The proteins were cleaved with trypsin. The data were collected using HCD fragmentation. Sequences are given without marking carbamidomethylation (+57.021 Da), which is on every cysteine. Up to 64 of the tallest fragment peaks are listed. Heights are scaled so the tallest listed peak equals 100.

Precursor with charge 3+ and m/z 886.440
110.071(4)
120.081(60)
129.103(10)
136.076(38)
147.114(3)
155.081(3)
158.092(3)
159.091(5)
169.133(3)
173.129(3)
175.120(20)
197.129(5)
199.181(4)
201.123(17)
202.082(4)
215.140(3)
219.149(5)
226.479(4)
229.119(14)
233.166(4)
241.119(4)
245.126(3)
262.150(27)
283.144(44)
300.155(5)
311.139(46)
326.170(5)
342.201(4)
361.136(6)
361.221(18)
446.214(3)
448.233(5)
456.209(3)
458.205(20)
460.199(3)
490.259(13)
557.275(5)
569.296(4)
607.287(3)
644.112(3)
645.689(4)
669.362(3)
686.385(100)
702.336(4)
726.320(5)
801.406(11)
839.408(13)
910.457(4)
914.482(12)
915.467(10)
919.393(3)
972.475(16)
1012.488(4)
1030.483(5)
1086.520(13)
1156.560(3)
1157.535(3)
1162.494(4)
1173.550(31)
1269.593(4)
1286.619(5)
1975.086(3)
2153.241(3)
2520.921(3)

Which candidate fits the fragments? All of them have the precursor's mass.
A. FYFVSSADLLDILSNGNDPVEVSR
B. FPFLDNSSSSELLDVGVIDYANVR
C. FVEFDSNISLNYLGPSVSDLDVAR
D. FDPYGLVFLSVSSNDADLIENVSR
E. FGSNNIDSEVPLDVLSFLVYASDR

A

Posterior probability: 0.99
Assigned peaks: 175.120 = y1 | 262.150 = y2 | 361.221 = y3 | 490.259 = y4 | 686.385 = y6 | 801.406 = y7 | 915.467 = y8 | 972.475 = y9 | 1086.520 = y10 | 1173.550 = y11 | 1286.619 = y12 | 311.139 = b2 | 458.205 = b3 | 557.275 = b4 | 1030.483 = b9 | 158.092 = y1-NH3 | 245.126 = y2-NH3 | 669.362 = y6-NH3 | 1269.593 = y12-NH3 | 1012.488 = b9-H2O | 283.144 = a2 | 169.133 = internal PV-CO | 173.129 = internal LS-CO | 197.129 = internal PV | 201.123 = internal LS | 202.082 = internal SN | 229.119 = internal DL | 300.155 = internal ADL | 326.170 = internal PVE | 342.201 = internal DLL | 361.136 = internal SSAD | 120.081 = imm(F) | 136.076 = imm(Y)